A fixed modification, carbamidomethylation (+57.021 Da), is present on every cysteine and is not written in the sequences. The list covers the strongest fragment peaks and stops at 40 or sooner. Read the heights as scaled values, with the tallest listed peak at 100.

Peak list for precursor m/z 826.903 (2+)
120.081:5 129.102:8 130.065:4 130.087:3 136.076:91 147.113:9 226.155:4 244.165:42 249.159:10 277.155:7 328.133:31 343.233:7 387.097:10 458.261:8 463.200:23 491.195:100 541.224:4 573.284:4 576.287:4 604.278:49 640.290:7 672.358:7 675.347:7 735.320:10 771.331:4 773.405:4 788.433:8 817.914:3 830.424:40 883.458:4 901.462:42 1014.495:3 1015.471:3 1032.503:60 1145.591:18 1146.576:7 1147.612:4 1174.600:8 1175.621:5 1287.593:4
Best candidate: CALYIMAGTVDDVPK (very strong, 99%)
Elemental formula: C72H117N17O23S2 | Calculated mass: 1651.7950 Da | Bonds covered: 11 of 14 | From protein: Malectin (MLEC, Q14165) | Protein's organism: Homo sapiens | Observed mass: 1651.791 Da
Matched peaks:
- 129.102: y1-H2O
- 130.087: y1-NH3
- 136.076: immonium Y
- 147.113: y1
- 226.155: y2-H2O
- 244.165: y2
- 249.159: internal LY-CO
- 277.155: internal LY
- 343.233: y3
- 458.261: y4
- 573.284: y5
- 672.358: y6
- 773.405: y7
- 830.424: y8
- 883.458: y9-H2O
- 901.462: y9
- 1014.495: y10-H2O
- 1015.471: y10-NH3
- 1032.503: y10
- 1145.591: y11

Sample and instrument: The origin of the sample is Homo sapiens. Recorded for this sample: run type: fraction series; strain: Hep3B; material: cells; health: hepatocellular carcinoma; method: Q Exactive, data-dependent LC-MS/MS; fraction: fraction 9. The method of fragmentation was HCD.